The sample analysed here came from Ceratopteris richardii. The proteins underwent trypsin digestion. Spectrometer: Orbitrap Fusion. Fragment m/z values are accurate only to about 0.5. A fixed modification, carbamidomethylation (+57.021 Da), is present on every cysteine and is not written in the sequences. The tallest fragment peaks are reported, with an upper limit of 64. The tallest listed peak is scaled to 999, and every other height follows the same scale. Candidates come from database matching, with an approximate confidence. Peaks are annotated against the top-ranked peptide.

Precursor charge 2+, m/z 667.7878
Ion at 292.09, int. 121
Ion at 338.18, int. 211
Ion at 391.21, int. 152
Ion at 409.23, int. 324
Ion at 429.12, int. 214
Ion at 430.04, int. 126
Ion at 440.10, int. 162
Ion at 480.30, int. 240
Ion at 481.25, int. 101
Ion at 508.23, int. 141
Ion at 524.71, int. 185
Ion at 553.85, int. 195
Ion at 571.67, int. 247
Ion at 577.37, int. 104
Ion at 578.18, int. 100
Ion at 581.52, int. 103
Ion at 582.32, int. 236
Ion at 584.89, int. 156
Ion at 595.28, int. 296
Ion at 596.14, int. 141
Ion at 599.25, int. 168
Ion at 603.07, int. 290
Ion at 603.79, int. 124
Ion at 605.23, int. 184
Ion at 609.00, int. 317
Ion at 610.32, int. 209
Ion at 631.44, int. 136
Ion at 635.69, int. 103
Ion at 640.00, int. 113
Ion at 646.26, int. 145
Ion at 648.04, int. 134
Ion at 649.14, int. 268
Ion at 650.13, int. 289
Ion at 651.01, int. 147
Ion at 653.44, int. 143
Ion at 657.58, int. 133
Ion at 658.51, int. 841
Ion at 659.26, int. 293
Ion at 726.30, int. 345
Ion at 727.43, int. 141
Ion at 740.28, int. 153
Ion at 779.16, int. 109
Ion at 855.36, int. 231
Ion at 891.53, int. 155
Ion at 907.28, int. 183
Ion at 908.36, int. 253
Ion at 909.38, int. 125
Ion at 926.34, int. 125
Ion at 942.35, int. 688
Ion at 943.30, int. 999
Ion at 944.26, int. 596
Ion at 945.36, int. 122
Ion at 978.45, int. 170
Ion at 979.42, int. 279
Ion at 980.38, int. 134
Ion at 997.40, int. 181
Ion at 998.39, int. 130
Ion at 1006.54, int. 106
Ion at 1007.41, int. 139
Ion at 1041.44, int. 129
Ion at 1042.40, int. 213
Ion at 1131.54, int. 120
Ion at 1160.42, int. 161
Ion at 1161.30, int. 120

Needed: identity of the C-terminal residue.
R, that is, arginine.

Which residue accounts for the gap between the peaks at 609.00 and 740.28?
Gap of 131.28 observed, consistent with residue mass 131.04 for methionine (M).

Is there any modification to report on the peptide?
None to report.

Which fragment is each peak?
m/z 338.18: y2
m/z 391.21: y3-H2O
m/z 409.23: y3
m/z 508.23: y4
m/z 595.28: y5
m/z 596.14: y5 M+1
m/z 609.00: b6
m/z 658.51: prec-H2O(2+)
m/z 726.30: y6
m/z 727.43: y6 M+1
m/z 740.28: b7
m/z 855.36: y7
m/z 908.36: b9-H2O
m/z 909.38: b9-H2O M+1
m/z 926.34: b9
m/z 942.35: y8
m/z 979.42: b10-H2O
m/z 980.38: b10-H2O M+1
m/z 997.40: b10
m/z 998.39: b10 M+1
m/z 1160.42: b11
m/z 1161.30: b11 M+1

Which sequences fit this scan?
GGDYSEMSVAYR
Est. probability: 0.99